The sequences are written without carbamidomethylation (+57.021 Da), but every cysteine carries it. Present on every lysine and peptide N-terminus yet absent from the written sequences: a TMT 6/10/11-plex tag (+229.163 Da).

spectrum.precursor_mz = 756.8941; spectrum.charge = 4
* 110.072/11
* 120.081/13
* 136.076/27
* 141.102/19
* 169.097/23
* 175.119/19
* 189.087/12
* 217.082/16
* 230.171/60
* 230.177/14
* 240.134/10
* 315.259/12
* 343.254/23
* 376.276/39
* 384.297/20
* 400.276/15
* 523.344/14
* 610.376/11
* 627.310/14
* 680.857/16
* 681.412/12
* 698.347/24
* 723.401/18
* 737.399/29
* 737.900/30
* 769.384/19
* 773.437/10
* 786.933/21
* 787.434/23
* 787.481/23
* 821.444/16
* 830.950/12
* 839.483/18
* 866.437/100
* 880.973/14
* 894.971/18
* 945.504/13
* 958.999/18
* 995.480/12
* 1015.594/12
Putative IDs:
#1 LGPGGLDDRYSLVSEQLEPAATSTYR (99%)
PTMs: only the fixed ones; Elemental formula: C129[13C]4H211N34[15N]O45; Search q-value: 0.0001; Protein match: Plakophilin-3 (PKP3, Q9Y446); Protein positions: 186-211; Taxon: Homo sapiens; Order not shown by the fragments: P3-D7, D8-S11, S14-E15, T22-Y25
Interpreted peaks:
136.076  Imm-Y
141.102  PA-CO internal
169.097  PA internal
175.119  y1
189.087  TS internal
217.082  SE internal
230.171  intact tag
240.134  PAA internal
315.259  a1
343.254  b1
400.276  b2
627.310  y5
680.857  b11^2
698.347  y6
737.399  b12^2
737.900  b12^2 isotope
769.384  y7
786.933  b13^2
787.434  b13^2 isotope
821.444  b14-H2O^2
839.483  b7
866.437  y8
894.971  b15^2
958.999  b16^2
995.480  y9

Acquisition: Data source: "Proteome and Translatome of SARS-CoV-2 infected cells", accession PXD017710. The sample was taken from Homo sapiens. Experimental condition: run type: fraction series; material: cells; fraction: 3. The peptides come from proteins digested with trypsin. Mass spectrometer: Q Exactive HF. Fragmentation method: HCD.